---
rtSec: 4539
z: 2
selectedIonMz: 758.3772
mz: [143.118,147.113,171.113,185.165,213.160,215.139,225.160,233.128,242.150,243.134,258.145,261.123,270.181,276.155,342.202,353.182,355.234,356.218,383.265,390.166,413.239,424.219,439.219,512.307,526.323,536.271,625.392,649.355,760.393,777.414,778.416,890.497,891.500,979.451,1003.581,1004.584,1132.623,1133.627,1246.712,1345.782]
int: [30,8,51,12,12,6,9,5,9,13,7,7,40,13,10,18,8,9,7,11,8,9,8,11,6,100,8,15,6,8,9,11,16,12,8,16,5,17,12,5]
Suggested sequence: (pyro)-QLQALTC(cam)DVESLR
Confidence: 90%
Other contenders: n/a
Mods: cyclisation to pyroglutamate on the N-terminus and carbamidomethylation on C7; Calculated monoisotopic mass: 1514.7399 Da; Precursor mass error: -0.0 ppm; Intensity explained: 7%; Backbone bonds with an ion: 3 of 12; Precursor neutral mass: 1514.740 Da; Stretches of unproven order: Q1-Q3, T6-R13
Fragment annotation:
ion	m/z
b3	353.182
b4	424.219
y8	979.451

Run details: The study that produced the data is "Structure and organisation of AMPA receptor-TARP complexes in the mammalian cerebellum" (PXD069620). Source organism: Sus scrofa domesticus. Native AMPA receptor complexes were purified from pig cerebellar synaptosomes with a GluA4-selective nanobody and analysed by label-free semi-quantitative proteomics to define core subunit and auxiliary subunit (TARP) composition. Triplicate purifications compared digitonin solubilisation, solubilisation with LMNG, and digitonin solubilisation after immunodepletion of GluA2. Synaptosomes were solubilised in digitonin or LMNG, with optional anti-GluA2 pre-depletion, then GluA4 complexes were purified by nanobody. Eluates were reduced, alkylated and trypsin-digested, then desalted on stage tips. Nano-LC C18 Q Exactive Plus DDA top15; MaxQuant LFQ/iBAQ. Recorded for this sample: material: cerebellar synaptosome AMPA receptor complexes; treatment: GluA4 nanobody (Nb74) pull-down. Digestion enzyme: trypsin. Mass spectrometer: Q Exactive Plus. Fragmentation method: HCD.